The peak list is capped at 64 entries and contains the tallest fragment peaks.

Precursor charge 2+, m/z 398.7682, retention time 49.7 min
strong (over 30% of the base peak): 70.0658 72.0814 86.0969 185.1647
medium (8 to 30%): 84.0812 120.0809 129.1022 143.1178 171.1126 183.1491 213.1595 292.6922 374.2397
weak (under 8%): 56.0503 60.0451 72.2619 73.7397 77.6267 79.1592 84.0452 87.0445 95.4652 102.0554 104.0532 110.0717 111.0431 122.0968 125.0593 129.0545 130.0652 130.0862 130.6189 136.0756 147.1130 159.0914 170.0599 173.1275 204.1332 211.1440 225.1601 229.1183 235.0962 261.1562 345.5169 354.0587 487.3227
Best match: LVPLLGGK
Assignment confidence: fairly confident
Alternative assignments: VLPIGGLK (doubtful)
Mods: none; Elemental formula: C38H69N9O9; Calculated mass: 795.5218 Da; Mass error: +0.0 ppm; Matched intensity: 85%; Cleavages seen: 6 of 7; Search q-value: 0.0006; Protein: PTS system, sucrose-specific IIBC component (BG04_932, A0A0B6AQU3); Residues: 10-17; Organism: Priestia megaterium; Measured neutral mass: 795.522 Da; Residues the ladder does not order: L1-V2
Fragment assignments (first sequence): 70.0658 -> immonium P, 72.0814 -> immonium V, 84.0812 -> immonium K-NH3, 86.0969 -> immonium L/I, 129.1022 -> y1-H2O, 130.0862 -> y1-NH3, 143.1178 -> internal-LG-CO, 147.1130 -> y1, 171.1126 -> internal-LG, 183.1491 -> internal-PL-CO, 185.1647 -> a2, 204.1332 -> y2, 211.1440 -> internal-PL, 213.1595 -> b2, 261.1562 -> y3, 292.6922 -> y6++, 374.2397 -> y4, 487.3227 -> y5

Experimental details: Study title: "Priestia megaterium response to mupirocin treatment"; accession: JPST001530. Biological source: Priestia megaterium NBRC 15308 = ATCC 14581. Proteomic analysis of Priestia megaterium cells on a Q Exactive mass spectrometer. Experimental condition: strain: NBRC 15308 (ATCC 14581). Protease: trypsin. Data were collected on Q Exactive.